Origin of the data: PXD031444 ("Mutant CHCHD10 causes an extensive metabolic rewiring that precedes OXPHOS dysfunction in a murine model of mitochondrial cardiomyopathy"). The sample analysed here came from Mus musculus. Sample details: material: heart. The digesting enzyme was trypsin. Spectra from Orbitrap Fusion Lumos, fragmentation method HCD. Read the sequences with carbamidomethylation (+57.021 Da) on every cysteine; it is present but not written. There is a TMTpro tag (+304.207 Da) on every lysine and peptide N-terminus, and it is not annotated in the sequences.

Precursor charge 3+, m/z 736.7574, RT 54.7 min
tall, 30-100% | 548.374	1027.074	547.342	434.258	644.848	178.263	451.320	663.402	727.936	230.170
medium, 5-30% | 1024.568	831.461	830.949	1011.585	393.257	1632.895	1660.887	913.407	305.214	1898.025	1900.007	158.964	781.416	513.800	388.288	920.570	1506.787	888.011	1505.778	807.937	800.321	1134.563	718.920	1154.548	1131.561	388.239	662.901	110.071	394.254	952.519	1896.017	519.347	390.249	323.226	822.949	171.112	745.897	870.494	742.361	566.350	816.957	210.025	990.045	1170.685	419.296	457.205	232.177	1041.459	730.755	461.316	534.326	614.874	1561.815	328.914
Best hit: EIPPERFN[Deamidated]TTAVPK - 0.98
Molecular formula: C88[13C]14H164N20[15N]4O29; Calculated monoisotopic mass: 2207.2447 Da; Precursor error: +2.6 ppm; Matched intensity: 45%; Bond coverage: 9 of 13; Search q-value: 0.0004; Protein match: Myozenin-2 (Myoz2, Q9JJW5); Neutral mass: 2207.250 Da
Peak labels:
y1 451.320
y2 548.374
y6 920.570
y12²⁺ 831.461
y13²⁺ 888.011
b1 434.258
b2 547.342
b5 870.494
b6²⁺ 513.800
b8²⁺ 644.848
b10²⁺ 745.897
b11 1561.815
b11²⁺ 781.416
b12 1660.887
b12²⁺ 830.949
y12-NH3²⁺ 822.949
a2 519.347
a12 1632.895
parent-H2O³⁺ 730.755
AV internal 171.112
whole tag 305.214